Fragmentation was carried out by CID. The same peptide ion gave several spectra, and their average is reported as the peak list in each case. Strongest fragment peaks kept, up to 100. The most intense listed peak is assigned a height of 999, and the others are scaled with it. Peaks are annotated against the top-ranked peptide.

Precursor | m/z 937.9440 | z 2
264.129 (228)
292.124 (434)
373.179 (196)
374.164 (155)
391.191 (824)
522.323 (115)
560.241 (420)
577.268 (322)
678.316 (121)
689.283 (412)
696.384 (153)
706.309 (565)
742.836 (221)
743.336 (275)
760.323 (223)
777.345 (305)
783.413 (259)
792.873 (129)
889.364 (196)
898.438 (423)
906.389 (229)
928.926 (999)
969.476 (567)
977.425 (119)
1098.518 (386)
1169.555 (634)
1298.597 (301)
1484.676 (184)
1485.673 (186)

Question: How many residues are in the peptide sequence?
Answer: It has 16 residues.

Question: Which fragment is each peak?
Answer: 264.129: a2; 292.124: b2; 373.179: b3-H2O; 374.164: b3-NH3; 391.191: b3; 522.323: y4; 560.241: b4-NH3; 577.268: b4; 678.316: a5; 689.283: b5-NH3; 696.384: y6; 706.309: b5; 742.836: y13²⁺; 743.336: y13²⁺+i; 760.323: b6-NH3; 777.345: b6; 783.413: y7; 889.364: b7-NH3; 898.438: y8; 906.389: b7; 928.926: parent-H2O²⁺; 969.476: y9; 977.425: b8; 1098.518: y10; 1169.555: y11; 1298.597: y12; 1484.676: y13; 1485.673: y13+i

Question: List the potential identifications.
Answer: QYVWEAEADSSSYVIK
Estimated confidence: 0.99

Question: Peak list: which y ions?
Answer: y4, y6, y7, y8, y9, y10, y11, y12 and y13.

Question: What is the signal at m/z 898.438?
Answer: Peak at m/z 898.438, assigned y8: the last 8 residues (DSSSYVIK), charge 1+.

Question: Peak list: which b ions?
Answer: b2, b3, b4, b5, b6, b7 and b8.